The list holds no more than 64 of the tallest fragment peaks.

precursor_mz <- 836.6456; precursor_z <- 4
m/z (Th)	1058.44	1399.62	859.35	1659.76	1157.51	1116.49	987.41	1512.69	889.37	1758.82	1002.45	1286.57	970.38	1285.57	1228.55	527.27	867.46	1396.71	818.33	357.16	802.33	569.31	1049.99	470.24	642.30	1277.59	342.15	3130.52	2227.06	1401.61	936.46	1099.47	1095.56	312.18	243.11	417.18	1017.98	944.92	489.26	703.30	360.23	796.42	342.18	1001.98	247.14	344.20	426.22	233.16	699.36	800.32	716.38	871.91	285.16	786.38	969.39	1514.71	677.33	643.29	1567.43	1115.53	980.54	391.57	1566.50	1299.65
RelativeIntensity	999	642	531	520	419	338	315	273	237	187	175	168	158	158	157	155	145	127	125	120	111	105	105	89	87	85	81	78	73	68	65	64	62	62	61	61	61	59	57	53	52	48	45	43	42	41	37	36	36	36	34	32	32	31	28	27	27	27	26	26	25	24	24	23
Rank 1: TDKDGWDAINPQMLVFINGAVAQGC[Carbamidomethyl]DTNHR
Confidence: very high, 99%
PTMs: carbamidomethylation on C25 | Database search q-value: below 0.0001
Fragment annotation:
m/z 312.18: y2+
m/z 426.22: y3+
m/z 527.27: y4+
m/z 642.30: y5+
m/z 802.33: y6+
m/z 859.35: y7+
m/z 987.41: y8+
m/z 1058.44: y9+
m/z 1157.51: y10+
m/z 1228.55: y11+
m/z 1285.57: y12+
m/z 643.29: y12++
m/z 1399.62: y13+
m/z 1512.69: y14+
m/z 1659.76: y15+
m/z 1758.82: y16+
m/z 936.46: y17++
m/z 1001.98: y18++
m/z 703.30: b6+
m/z 818.33: b7+
m/z 889.37: b8+
m/z 1002.45: b9+
m/z 1116.49: b10+
m/z 970.38: y8-NH3+
m/z 800.32: b7-H2O+
m/z 1099.47: b10-NH3+
m/z 1049.99: b19-NH3++
m/z 243.11: internal NGA
m/z 247.14: internal VF
m/z 285.16: internal ING
m/z 342.18: internal NGAV
m/z 344.20: internal MLV
m/z 357.16: internal PQM
m/z 360.23: internal LVF
m/z 470.24: internal PQML
m/z 569.31: internal PQMLV
m/z 716.38: internal PQMLVF
m/z 1286.57: y12+ iso1

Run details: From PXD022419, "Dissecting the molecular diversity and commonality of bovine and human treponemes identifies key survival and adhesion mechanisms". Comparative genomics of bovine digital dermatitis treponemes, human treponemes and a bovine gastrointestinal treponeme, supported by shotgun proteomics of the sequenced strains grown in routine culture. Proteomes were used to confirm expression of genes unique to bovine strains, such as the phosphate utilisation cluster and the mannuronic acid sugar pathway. Recorded for this sample: organism: Treponema phagedenis; material: cell pellet. Digested with trypsin. Source instrument: Q Exactive.